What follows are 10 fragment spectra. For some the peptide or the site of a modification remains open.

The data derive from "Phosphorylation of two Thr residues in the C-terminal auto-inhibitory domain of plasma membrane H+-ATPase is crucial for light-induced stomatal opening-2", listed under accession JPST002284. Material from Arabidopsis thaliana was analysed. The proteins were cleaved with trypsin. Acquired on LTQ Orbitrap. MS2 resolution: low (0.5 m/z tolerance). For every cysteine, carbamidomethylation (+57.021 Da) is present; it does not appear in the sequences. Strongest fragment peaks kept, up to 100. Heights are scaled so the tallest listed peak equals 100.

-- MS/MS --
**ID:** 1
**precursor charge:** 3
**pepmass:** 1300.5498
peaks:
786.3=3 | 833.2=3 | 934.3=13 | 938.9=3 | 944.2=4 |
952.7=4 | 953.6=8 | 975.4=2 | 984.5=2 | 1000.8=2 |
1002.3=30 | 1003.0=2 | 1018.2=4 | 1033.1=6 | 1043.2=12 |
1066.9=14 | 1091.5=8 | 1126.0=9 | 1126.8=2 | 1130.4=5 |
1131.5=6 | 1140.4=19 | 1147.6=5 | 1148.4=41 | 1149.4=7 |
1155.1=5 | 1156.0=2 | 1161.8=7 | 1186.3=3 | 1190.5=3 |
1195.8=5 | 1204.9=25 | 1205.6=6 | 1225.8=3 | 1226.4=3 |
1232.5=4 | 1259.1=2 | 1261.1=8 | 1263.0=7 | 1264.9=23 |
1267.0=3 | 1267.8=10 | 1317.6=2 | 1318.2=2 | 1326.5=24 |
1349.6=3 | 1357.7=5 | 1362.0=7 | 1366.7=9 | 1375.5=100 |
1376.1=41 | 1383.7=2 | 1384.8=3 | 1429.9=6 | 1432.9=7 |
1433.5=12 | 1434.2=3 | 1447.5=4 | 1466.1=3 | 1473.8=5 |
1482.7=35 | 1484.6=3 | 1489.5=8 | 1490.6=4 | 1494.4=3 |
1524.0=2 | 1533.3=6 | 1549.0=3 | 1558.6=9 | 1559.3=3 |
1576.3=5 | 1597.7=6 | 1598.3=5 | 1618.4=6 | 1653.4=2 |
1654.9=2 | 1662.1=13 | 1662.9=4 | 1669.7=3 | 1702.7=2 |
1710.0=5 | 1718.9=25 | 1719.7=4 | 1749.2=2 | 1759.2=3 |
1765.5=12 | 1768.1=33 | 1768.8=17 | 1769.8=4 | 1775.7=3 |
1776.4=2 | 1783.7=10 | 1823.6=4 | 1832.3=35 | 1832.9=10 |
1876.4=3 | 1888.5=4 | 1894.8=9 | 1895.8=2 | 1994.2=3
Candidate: DGEVS[Phospho]DVEEDEYEAKEVEFEDLIDVTEEIVQES with an M+2 precursor (99%)
Formula: C162H246N35O74P; Calculated mass: 3896.6300 Da; Share of listed intensity explained: 61%; Order not shown by the fragments: D1-V4, S5-D10, E11-Y12, E16-V17, D21-I23, D24-V25, E32-S33
What each peak is: b23++ 1375.5, y10 1148.4, b25++ 1482.7, b31++ 1832.3, b30++ 1768.1, b17++ 1002.3, b20++ 1204.9, b29++ 1718.9, b23-H3PO4++ 1326.5, b19++ 1140.4, b18++ 1066.9, b28++ 1662.1, y8 934.3, y15 1765.5, b25-H3PO4++ or b24++ 1433.5, b31-H3PO4++ 1783.7, y16 1894.8, y26++ or b13-H2O 1558.6, y19++ 1126.0, b23-H2O++ 1366.7, b19-H3PO4++ 1091.5, b17-H3PO4++ 953.6, y10 isotope 1149.4, b27++ 1597.7, y10-H2O 1130.4, b10 1155.1, b13 1576.3, b12 1447.5, y7 833.2, b15 1775.7, b29-H3PO4++ 1669.7, b11-H3PO4 1186.3, y16 isotope 1895.8, y29++ 1749.2

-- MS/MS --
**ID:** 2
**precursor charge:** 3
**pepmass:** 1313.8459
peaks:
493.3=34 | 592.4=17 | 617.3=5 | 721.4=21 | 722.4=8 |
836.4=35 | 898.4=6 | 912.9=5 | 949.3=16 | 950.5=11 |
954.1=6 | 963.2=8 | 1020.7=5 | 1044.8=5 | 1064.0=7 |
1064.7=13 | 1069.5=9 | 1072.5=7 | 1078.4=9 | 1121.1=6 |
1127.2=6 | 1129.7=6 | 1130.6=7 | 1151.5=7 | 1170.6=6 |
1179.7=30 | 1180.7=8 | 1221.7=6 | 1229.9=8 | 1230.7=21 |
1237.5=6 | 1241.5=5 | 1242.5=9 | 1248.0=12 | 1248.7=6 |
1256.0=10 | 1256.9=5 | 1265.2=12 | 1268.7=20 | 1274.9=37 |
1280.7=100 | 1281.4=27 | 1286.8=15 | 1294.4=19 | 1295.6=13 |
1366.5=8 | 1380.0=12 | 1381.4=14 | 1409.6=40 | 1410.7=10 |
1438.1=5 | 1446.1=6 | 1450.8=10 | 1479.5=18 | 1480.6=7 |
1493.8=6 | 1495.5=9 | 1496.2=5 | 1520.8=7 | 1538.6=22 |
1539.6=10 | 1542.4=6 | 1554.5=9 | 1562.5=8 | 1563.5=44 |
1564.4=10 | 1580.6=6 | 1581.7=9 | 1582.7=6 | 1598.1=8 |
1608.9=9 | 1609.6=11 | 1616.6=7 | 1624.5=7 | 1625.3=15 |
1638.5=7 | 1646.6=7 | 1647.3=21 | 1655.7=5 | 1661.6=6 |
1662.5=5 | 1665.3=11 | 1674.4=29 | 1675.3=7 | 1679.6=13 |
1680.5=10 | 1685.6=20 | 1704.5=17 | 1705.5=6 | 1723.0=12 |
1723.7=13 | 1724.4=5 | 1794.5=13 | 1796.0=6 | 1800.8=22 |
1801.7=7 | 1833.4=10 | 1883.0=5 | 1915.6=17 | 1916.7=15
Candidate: S[Phospho]ESFDS[Phospho]PKAQ[Deamidated]ELTVDDIDDFEDDDDLDEVGNFR with an M+1 precursor (55%); SES[Phospho]FDS[Phospho]PKAQELTVDDIDDFEDDDDLDEVGNFR with an M+2 precursor (20%); S[Phospho]ESFDS[Phospho]PKAQELTVDDIDDFEDDDDLDEVGNFR with an M+2 precursor (15%); other (10%)
What each peak is under the best match: precursor-H3PO4+++ 1280.7, y27++ or b13-H2O 1563.5, y12 1409.6, y7 836.4, y4 493.3, y10 or y20++ 1179.7, b28++ 1674.4, y13 1538.6, y15 1800.8, y6 721.4, y28++ 1647.3, y14 1685.6, y11 1294.4, y5 592.4, y16 1915.6, y29++ 1704.5, y8 or y16-H2O++ 949.3, y16 isotope 1916.7, b28-H3PO4++ 1625.3, y22++ 1286.8, y9 1064.7, b29++ 1723.7, y11 isotope 1295.6, b27++ 1609.6, b28-H2O++ 1665.3, y12 isotope 1410.7, y13 isotope 1539.6, b13 1581.7, b25++ 1495.5, b19-H3PO4++ 1078.4, y6 isotope 722.4, y21++ 1229.9, y28-H3PO4++ 1598.1, y18++ 1072.5, y13-H2O 1520.8, y15 isotope 1801.7, y20-H2O++ 1170.6, y19-H2O++ 1121.1, b15++ 898.4, b32++ 1883.0, y29-H3PO4++ 1655.7, b24++ 1438.1

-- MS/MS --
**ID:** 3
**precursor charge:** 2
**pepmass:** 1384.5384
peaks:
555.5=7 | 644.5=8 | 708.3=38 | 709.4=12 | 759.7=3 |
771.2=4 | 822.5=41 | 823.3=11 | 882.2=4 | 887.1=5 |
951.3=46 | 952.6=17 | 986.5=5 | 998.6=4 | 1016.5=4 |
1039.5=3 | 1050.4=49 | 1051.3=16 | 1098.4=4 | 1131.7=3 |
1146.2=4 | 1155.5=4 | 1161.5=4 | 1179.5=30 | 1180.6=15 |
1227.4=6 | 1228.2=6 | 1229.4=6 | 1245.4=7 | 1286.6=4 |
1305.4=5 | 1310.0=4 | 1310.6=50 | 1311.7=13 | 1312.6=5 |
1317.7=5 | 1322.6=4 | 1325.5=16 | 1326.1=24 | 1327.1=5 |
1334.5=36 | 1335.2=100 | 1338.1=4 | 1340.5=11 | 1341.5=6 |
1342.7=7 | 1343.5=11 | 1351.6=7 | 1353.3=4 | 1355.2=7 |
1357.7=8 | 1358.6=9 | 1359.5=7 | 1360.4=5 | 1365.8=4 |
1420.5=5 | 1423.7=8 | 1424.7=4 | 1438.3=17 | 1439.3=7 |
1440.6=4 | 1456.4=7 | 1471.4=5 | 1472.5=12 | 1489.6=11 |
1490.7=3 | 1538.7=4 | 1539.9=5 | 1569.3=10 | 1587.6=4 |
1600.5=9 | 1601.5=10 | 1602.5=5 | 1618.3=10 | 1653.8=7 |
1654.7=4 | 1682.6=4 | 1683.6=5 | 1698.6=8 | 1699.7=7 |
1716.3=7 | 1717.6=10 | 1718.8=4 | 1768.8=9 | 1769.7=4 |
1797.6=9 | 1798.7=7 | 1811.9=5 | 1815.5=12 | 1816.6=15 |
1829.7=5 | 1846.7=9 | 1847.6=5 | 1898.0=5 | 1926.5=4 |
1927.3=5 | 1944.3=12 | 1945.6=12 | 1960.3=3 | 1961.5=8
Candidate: ETENVES[Phospho]EDDDIMEVENPMM[Oxidation]VSK with an M+2 precursor (60%); ET[Phospho]ENVESEDDDIMEVENPMM[Oxidation]VSK with an M+2 precursor (20%); ET[Phospho]ENVESEDDDIMEVENPM[Oxidation]MVSK with an M+2 precursor (15%)
Localization is not certain.
What each peak is under the best match: y11 1310.6, y9 1050.4, y8 951.3, y7 822.5, y6 708.3, precursor-H3PO4++ 1334.5, y10 1179.5, b12-H2O 1438.3, y9 isotope 1051.3, b11-H2O 1325.5, b15 isotope 1816.6, y10 isotope 1180.6, y11 isotope 1311.7, b15 1815.5, y6 isotope 709.4, b11 1343.5, b13-H3PO4 1489.6, y7 isotope 823.3, b13-H2O 1569.3, b15-H3PO4 1717.6, y15 1768.8, b15-H2O 1797.6, b12-H3PO4 1358.6, b16-H3PO4 1846.7, y12 1423.7, b14-H2O 1698.6, b12 1456.4, b14-H2O isotope 1699.7, b12-H3PO4 isotope 1359.5, b11-H3PO4 1245.4, b16-H2O isotope 1927.3, b16-H3PO4 isotope 1847.6, y15 isotope 1769.7, y13 1538.7, b16-H2O 1926.5, y10-H2O 1161.5, b13 1587.6, b7-H3PO4 771.2, y12 isotope 1424.7, b13-H3PO4 isotope 1490.7

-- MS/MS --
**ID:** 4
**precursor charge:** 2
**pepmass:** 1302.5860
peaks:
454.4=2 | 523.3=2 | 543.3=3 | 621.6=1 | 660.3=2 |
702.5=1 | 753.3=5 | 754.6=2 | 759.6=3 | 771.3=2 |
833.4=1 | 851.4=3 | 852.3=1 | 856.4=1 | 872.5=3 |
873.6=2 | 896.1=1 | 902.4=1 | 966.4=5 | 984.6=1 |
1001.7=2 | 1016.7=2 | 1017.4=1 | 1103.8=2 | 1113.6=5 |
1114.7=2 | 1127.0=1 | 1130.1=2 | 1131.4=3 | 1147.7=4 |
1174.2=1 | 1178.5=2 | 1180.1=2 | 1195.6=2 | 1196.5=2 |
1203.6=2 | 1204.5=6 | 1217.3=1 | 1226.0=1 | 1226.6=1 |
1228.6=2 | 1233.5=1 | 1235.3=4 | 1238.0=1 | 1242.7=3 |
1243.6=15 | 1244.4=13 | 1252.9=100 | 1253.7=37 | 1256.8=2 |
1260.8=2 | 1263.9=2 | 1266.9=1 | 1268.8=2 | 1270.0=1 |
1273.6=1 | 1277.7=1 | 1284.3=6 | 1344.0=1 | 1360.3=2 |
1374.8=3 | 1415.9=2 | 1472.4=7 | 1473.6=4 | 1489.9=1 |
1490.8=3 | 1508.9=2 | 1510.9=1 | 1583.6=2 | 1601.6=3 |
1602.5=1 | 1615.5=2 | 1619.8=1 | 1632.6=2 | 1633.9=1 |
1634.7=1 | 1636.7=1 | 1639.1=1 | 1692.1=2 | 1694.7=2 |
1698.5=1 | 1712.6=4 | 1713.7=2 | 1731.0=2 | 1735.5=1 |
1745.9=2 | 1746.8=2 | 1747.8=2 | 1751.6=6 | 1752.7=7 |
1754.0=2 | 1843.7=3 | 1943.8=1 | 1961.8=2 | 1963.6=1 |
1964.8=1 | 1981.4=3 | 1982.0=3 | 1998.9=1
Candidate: VISKDSEIEETEEFDTES[Phospho]PLPK with an M+2 precursor (98%)
Formula: C109H173N24O47P; Calculated mass: 2601.1623 Da; Share of listed intensity explained: 45%; Order not shown by the fragments: V1-D5, S6-E7, E10-E12, E13-F14, T16-E17, P19-K22
What each peak is: precursor-H3PO4++ 1252.9, b15 isotope 1752.7, b15 1751.6, y7-H3PO4 753.3, y8 966.4, y14-H2O 1712.6, y15 1843.7, y7 851.4, y12-H3PO4 1374.8, y13 1601.6, b7 759.6, b8 872.5, b5 543.3, b17 1982.0, y10 1242.7, y15-H3PO4 isotope 1746.8, y17-H3PO4 1961.8, b9 1001.7, y4 454.4, y15-H3PO4 1745.9, y5-H3PO4 523.3, y11-H3PO4 1273.6, y13 isotope 1602.5, y7 isotope 852.3

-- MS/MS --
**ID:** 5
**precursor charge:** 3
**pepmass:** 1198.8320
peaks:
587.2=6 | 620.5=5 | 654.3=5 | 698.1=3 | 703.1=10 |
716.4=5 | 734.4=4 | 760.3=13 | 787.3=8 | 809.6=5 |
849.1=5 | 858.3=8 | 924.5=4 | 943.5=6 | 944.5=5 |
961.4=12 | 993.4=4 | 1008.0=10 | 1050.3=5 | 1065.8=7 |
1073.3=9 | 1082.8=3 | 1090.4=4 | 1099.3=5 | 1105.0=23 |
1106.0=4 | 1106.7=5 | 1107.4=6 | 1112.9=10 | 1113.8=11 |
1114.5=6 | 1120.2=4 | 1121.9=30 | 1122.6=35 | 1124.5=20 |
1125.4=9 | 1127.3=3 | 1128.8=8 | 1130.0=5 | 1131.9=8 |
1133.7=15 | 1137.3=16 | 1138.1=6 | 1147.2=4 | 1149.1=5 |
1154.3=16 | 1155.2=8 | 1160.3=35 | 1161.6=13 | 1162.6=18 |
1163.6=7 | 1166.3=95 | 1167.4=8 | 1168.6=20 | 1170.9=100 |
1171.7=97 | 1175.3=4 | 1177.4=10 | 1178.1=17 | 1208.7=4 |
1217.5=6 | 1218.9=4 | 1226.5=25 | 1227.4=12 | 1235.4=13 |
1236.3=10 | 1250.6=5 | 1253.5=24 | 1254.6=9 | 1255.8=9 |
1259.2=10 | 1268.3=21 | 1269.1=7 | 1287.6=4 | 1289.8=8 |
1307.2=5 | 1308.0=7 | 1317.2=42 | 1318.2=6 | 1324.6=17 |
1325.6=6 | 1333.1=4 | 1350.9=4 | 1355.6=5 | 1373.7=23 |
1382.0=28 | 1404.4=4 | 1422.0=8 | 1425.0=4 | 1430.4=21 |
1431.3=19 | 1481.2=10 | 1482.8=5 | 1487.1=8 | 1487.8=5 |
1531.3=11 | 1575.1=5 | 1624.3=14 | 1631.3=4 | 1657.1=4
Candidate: ALYGESINLYEPNDS[Phospho]TENVDDSTKAS[Phospho]TGETGR with an M+1 precursor (50%); ALYGESINLYEPNDST[Phospho]ENVDDSTKAS[Phospho]TGETGR with an M+1 precursor (10%); ALYGESINLYEPNDS[Phospho]TENVDDSTKAST[Phospho]GETGR with an M+1 precursor (10%); ALYGESINLYEPNDS[Phospho]TENVDDSTKASTGET[Phospho]GR with an M+1 precursor (10%); other (20%)
Localization is not certain.
What each peak is under the best match: y21++ 1170.9, precursor-H3PO4+++ 1166.3, y23++ 1317.2, y20++ 1122.6, y22-H2O++ 1226.5, b11 1253.5, y24++ 1373.7, y25++ 1430.4, y23-H3PO4++ 1268.3, b10 1124.5, y24-H3PO4++ 1324.6, y30+++ 1137.3, y8-H3PO4 or y15-H3PO4++ 760.3, b21-H3PO4++ 1161.6, y22++ 1235.4, b9 961.4, y18++ 1008.0, b10 isotope 1125.4, b23-H3PO4++ 1255.8, b11 isotope 1254.6, y26++ 1487.1, y7 787.3, y8 858.3, b9-H2O 943.5, y6 620.5, b7 734.4, b29++ 1631.3

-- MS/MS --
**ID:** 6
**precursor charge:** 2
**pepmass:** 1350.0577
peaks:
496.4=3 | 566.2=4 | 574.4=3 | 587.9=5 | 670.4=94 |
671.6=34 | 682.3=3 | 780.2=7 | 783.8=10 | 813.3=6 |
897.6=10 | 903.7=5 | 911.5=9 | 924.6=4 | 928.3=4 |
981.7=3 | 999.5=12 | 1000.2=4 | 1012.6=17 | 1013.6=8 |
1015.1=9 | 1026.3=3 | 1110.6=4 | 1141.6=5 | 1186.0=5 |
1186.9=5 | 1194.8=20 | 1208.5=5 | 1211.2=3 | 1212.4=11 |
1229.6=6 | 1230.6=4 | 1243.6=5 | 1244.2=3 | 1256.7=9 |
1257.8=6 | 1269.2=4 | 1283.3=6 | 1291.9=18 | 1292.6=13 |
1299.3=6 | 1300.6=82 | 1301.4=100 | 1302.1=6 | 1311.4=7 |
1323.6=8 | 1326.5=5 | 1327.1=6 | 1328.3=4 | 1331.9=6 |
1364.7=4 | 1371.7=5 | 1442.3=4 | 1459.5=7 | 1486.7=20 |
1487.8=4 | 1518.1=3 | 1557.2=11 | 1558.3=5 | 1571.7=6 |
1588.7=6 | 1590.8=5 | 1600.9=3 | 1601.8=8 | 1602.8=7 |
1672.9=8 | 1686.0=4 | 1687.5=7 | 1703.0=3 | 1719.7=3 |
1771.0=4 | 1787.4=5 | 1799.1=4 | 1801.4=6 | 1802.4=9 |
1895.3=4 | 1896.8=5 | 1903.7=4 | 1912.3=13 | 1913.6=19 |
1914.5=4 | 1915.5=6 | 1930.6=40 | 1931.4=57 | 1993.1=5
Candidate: VIAS[Phospho]DDDDDADDDDEDNIPISILK with an M+1 precursor (99%)
Formula: C107H169N26O53P; Calculated mass: 2697.1066 Da; Share of listed intensity explained: 50%; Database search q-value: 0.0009; Order not shown by the fragments: V1-I2, A3-D5, P19-K24
What each peak is: y6 670.4, precursor-H3PO4++ 1300.6, b18-H3PO4 1930.6, y13 1486.7, y22-H3PO4++ 1194.8, y9 1012.6, b10-H3PO4 999.5, b14 1557.2, b11 1212.4, y7 783.8, y8 897.6, b8 911.5, y11 1256.7, y9 isotope 1013.6, y14 1601.8, y15 1672.9, b14-H3PO4 1459.5, y14 isotope 1602.8, b16 1801.4, b12-H3PO4 1229.6, b8-H3PO4 813.3, b17 1915.5, y11 isotope 1257.8, b15-H3PO4 1588.7, y10 1141.6, y22++ 1243.6, y12 1371.7, b14 isotope 1558.3, y13 isotope 1487.8, b13 1442.3, b5 566.2, b12-H3PO4 isotope 1230.6, b9-H3PO4 928.3, y16-NH3 1771.0, b9 1026.3

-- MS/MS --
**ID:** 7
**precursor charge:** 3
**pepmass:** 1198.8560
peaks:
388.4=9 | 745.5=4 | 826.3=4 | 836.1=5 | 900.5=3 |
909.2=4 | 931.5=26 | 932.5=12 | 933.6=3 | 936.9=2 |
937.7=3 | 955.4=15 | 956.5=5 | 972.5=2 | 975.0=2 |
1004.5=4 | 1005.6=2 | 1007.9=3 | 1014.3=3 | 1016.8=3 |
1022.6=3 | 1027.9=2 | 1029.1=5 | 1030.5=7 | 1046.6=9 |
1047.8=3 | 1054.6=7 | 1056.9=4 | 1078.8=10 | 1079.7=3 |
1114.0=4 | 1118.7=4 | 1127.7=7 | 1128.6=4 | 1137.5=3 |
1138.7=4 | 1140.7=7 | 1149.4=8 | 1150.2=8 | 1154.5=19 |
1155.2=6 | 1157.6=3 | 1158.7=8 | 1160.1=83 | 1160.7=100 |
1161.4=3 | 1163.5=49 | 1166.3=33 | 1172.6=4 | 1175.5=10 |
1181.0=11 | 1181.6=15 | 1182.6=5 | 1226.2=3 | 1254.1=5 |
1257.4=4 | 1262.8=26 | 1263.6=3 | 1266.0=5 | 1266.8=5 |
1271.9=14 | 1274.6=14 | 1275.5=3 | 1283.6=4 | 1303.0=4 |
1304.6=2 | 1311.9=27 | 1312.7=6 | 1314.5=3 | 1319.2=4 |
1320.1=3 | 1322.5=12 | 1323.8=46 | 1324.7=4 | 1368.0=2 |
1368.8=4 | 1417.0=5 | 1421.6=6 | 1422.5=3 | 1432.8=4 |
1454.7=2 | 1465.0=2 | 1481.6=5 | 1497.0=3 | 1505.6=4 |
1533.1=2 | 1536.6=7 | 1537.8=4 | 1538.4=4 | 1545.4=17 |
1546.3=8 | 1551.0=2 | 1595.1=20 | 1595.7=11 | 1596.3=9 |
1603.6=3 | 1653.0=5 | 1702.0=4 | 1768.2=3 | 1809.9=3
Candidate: QSSMAPEKIPEPSVHS[Phospho]EEEVFEDGEEIDGGVR with an M+1 precursor (85%); Q[Deamidated]SSMAPEKIPEPSVHS[Phospho]EEEVFEDGEEIDGGVR (5%); QSSMAPEKIPEPS[Phospho]VHSEEEVFEDGEEIDGGVR with an M+1 precursor (5%)
Formula: C148H230N39O61PS; Calculated mass: 3592.5553 Da; Share of listed intensity explained: 30%; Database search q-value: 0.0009; Order not shown by the fragments: Q1-A5, P6-I9, P10-E18, G24-E25, E26-D28, G29-R32
What each peak is under the best match: precursor-H3PO4+++ 1166.3, y23++ or b24-H3PO4++ 1311.9, y23-H3PO4++ 1262.8, y9 931.5, y27++ 1545.4, b11-NH3 1181.6, y25+++ or b9-NH3 955.4, b22++ 1274.6, y9 isotope 932.5, y12 1322.5, y11 1175.5, y10 1046.6, y4 388.4, y11-NH3 1158.7, y13 1421.6, b11-NH3 isotope 1182.6, y24-H3PO4++ 1319.2, b17-H3PO4++ 909.2, y7 745.5, y18-H3PO4++ 1007.9, y13 isotope 1422.5, y11-H2O 1157.6, b21-H3PO4++ 1161.4, b18++ 1022.6, y12-H2O 1304.6, b9 972.5

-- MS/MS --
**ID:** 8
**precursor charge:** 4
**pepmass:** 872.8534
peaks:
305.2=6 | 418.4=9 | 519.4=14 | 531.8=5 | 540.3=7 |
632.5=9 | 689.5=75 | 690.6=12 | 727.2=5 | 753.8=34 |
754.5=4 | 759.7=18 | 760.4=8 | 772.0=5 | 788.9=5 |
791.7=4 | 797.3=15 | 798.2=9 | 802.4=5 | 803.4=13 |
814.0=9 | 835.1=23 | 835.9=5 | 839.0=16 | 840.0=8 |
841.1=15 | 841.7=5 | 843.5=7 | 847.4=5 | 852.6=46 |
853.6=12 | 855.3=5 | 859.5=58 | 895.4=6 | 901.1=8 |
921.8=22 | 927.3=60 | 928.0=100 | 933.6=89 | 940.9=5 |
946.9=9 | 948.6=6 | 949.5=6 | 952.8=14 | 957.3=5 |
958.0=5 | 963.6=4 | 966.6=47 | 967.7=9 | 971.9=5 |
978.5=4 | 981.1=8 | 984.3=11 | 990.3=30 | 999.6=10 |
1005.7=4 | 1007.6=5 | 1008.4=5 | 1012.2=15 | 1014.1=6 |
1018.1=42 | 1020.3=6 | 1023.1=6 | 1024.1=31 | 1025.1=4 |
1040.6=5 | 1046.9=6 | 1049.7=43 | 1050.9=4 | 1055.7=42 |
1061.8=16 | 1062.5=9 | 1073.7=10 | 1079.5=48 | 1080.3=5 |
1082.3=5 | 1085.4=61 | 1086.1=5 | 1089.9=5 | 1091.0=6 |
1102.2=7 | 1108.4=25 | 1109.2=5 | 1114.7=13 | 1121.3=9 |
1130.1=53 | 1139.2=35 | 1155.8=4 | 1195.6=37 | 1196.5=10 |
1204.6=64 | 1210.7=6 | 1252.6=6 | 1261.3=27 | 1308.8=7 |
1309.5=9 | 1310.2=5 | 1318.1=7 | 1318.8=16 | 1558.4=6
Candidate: EIS[Phospho]HDSS[Phospho]DEEDGDGGKNTNEMLNYGLTIASK with an M+2 precursor (30%); EIS[Phospho]HDS[Phospho]SDEEDGDGGKNTNEMLNYGLTIASK with an M+2 precursor (30%); EISHDS[Phospho]S[Phospho]DEEDGDGGKNTNEMLNYGLTIASK with an M+2 precursor (25%); EIS[Phospho]HDSSDEEDGDGGKNT[Phospho]NEMLNYGLTIASK with an M+2 precursor (5%)
Localization is not certain.
What each peak is under the best match: b24+++ 933.6, y7 689.5, b21++ 1204.6, b29+++ 1085.4, y17++ 927.3, b20-H2O++ 1130.1, y10 1079.5, y9 966.6, y8 852.6, y29-H3PO4+++ 1049.7, b21-H2O++ 1195.6, b20++ 1139.2, b27+++ 1024.1, b26+++ 990.3, b22++ 1261.3, y15++ 835.1, b20+++ 759.7, b28+++ or y10-H2O 1061.8, b22+++ 841.1, y5 519.4, b21+++ 803.4, y7 isotope 690.6, y8 isotope 853.6, y9 isotope 967.7, y6 632.5, y4 418.4, b16-H2O++ or b24-H3PO4+++ 901.1, y27+++ 981.1, y10++ 540.3, b23++ 1318.1, b13-H2O 1558.4, y9-NH3 949.5, y11 1210.7, y3 305.2, y10 isotope 1080.3, b20-H3PO4++ 1089.9, b13++ 788.9, b9-H3PO4++ 531.8

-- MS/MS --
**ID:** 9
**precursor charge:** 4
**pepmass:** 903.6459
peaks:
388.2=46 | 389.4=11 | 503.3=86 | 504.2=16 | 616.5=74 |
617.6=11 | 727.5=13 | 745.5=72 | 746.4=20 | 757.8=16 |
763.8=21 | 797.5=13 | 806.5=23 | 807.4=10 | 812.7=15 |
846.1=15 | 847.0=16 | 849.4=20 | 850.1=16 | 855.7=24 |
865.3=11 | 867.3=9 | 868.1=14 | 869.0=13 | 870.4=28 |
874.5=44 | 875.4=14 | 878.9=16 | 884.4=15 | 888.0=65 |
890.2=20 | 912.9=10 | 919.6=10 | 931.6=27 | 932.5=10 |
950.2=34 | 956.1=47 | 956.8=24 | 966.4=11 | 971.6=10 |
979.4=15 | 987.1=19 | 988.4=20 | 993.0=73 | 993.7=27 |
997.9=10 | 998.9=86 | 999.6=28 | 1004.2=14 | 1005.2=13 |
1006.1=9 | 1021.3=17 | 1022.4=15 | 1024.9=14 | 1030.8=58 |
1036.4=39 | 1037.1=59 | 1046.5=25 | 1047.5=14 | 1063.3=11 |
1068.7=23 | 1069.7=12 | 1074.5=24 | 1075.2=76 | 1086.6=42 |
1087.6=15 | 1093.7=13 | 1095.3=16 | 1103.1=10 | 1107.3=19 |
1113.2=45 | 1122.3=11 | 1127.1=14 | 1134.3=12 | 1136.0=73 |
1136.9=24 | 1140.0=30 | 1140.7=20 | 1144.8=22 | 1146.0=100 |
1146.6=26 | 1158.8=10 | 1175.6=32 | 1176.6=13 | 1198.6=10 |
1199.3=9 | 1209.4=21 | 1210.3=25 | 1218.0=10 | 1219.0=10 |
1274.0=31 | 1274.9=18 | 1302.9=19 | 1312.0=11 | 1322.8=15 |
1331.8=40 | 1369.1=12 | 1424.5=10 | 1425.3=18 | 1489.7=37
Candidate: QSSM[Oxidation]APEKIPEPS[Phospho]VHSEEEVFEDGEEIDGGVR with an M+2 precursor (50%); QSSM[Oxidation]APEKIPEPSVHS[Phospho]EEEVFEDGEEIDGGVR with an M+2 precursor (45%)
Localization is not certain.
What each peak is under the best match: b31+++ 1146.0, y5 503.3, b26+++ 998.9, b28+++ 1075.2, y6 616.5, y7 745.5, b18++ or y27+++ 1030.8, b25+++ 956.1, y4 388.2, b30+++ or b31-H3PO4+++ 1113.2, y8 874.5, y11 1175.6, y9 931.6, y10 1046.5, b20++ 1144.8, y7 isotope 746.4, precursor-H3PO4++++ 878.9, b19++ 1095.3, y10 isotope 1047.5, y11 isotope 1176.6, y4 isotope 389.4, y6 isotope 617.6, y21++ 1198.6, y9 isotope 932.5

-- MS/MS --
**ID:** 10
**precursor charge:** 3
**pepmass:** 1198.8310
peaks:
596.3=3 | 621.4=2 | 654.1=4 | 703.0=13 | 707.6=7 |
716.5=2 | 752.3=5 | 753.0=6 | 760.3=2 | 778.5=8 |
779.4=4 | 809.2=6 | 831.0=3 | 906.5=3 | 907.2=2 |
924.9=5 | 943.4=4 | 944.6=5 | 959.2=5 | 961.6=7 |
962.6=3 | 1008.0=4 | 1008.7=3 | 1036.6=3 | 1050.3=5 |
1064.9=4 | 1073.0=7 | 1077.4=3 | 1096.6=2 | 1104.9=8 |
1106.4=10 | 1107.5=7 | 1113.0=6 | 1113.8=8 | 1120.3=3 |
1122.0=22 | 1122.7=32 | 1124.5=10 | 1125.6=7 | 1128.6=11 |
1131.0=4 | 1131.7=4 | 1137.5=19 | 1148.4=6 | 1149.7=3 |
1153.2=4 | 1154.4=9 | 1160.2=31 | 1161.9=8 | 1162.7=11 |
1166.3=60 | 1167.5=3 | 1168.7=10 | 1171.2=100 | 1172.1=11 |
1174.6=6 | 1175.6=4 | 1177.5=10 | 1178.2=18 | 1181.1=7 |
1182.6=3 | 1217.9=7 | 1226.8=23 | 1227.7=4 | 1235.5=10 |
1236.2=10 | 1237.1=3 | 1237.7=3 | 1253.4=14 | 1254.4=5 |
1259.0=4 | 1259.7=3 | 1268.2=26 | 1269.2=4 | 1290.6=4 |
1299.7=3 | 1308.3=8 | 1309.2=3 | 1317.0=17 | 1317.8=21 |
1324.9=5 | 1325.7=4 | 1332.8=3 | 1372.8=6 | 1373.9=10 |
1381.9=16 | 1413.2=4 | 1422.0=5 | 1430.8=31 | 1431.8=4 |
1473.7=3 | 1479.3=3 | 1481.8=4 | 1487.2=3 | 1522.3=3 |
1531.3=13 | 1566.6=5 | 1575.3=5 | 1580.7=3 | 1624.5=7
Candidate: ALYGESINLYEPNDS[Phospho]TENVDDS[Phospho]TKASTGETGR with an M+1 precursor (50%); ALYGESINLYEPNDS[Phospho]TENVDDST[Phospho]KASTGETGR with an M+1 precursor (20%); ALYGESINLYEPNDST[Phospho]ENVDDS[Phospho]TKASTGETGR with an M+1 precursor (10%); ALYGESINLYEPNDST[Phospho]ENVDDST[Phospho]KASTGETGR with an M+1 precursor (5%)
Localization is not certain.
What each peak is under the best match: y21++ 1171.2, precursor-H3PO4+++ 1166.3, y20++ 1122.7, y25++ 1430.8, y23-H3PO4++ 1268.2, y21-H3PO4++ 1122.0, y30+++ 1137.5, y23++ 1317.0, y25-H3PO4++ 1381.9, b11 1253.4, y13++ 703.0, y24++ 1373.9, b10 1124.5, y22++ or b11-H2O 1235.5, y8 778.5, b10 isotope 1125.6, b9 961.6, y11 1174.6, b11 isotope 1254.4, y11 isotope 1175.6, y18++ 1008.0, y8 isotope 779.4, b9 isotope 962.6, y9 906.5, b6 621.4